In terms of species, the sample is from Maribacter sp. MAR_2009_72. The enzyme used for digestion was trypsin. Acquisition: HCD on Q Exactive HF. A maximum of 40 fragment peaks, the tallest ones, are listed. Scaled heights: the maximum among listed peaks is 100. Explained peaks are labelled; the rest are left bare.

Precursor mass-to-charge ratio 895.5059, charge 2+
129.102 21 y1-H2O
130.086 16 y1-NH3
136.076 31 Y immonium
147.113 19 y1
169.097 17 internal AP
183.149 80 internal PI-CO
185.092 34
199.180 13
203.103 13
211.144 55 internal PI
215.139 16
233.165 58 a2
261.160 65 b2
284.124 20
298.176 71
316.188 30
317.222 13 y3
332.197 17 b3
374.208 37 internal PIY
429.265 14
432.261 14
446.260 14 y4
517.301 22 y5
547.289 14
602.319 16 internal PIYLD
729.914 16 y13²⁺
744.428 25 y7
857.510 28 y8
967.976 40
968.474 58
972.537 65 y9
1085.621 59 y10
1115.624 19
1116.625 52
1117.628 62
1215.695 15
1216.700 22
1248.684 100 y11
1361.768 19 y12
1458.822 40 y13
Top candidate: IFAPIYLDINIAEGIK (firm)
Molecular formula: C86H136N18O23
Monoisotopic mass: 1789.0026 Da
Error: -3.0 ppm
Explained intensity: 62%
Bonds covered: 12 of 15
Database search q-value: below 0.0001
Observed mass: 1788.997 Da